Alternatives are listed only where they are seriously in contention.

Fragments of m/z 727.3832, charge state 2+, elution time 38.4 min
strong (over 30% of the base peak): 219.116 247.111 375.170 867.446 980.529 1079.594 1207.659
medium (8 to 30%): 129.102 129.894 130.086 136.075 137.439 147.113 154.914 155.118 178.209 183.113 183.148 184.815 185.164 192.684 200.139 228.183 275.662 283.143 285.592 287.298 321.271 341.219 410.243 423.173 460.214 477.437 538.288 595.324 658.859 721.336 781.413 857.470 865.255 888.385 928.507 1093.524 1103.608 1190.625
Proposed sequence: M(ox)VQVLSELEYVK (prob. 99%)
Mods: oxidation on M1
Formula: C65H108N14O21S
Calculated mass: 1452.7534 Da
Precursor mass error: -1.1 ppm
Backbone bonds with an ion: 6 of 11
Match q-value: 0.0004
Species: Flavobacterium johnsoniae
Neutral mass: 1452.752 Da
Order taken from the database: M1-V2, S6-L8, E9-V11
Peaks accounted for: 219.12 (a2), 980.53 (y8), 375.17 (b3), 1207.66 (y10), 867.45 (y7), 1079.59 (y9), 247.11 (b2), 147.11 (y1), 1190.63 (y10-NH3), 595.32 (y10-H2O²⁺), 129.10 (y1-H2O), 538.29 (y4), 183.11 (b2-CH4SO), 410.24 (b4-CH4SO), 341.22 (internal QVL), 136.08 (Y immonium), 130.09 (y1-NH3)

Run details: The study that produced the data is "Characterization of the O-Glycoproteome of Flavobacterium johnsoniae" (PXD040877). Sample from Flavobacterium johnsoniae UW101. Sample conditions: strain: UW101; extract: SDS-PAGE gel bands, trypsin digest. Protease: trypsin. The experiment used Orbitrap Fusion Lumos as its mass spectrometer.